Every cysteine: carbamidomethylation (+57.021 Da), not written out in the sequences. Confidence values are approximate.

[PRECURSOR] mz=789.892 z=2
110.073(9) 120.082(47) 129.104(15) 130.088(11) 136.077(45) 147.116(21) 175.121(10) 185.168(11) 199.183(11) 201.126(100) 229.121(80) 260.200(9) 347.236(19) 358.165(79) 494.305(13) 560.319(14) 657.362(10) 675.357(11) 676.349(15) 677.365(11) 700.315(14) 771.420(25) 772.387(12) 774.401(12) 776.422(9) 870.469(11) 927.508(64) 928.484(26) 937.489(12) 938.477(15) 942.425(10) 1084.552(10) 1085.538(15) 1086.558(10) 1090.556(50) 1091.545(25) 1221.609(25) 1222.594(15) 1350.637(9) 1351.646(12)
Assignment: DLEMYGVNYFSIK
How sure: 99%
Modifications: none | Chemical formula: C73H107N15O22S | Calculated monoisotopic mass: 1577.7436 Da | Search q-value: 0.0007 | Precursor neutral mass: 1577.769 Da | Cleavage: one end was not made by the enzyme
Labelled peaks: 120.082 = imm(F) | 129.104 = y1-H2O | 130.088 = y1-NH3 | 136.077 = imm(Y) | 147.116 = y1 | 201.126 = a2 | 229.121 = b2 | 260.200 = y2 | 347.236 = y3 | 358.165 = b3 | 494.305 = y4 | 657.362 = y5 | 771.420 = y6 | 870.469 = y7 | 927.508 = y8 | 1090.556 = y9 | 1221.609 = y10 | 1350.637 = y11 | 1351.646 = y11 M+1

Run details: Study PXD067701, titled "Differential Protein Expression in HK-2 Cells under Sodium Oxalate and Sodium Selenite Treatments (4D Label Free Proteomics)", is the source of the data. Sample: Homo sapiens. Proteins were proteolysed with trypsin. Setup: Q Exactive, HCD.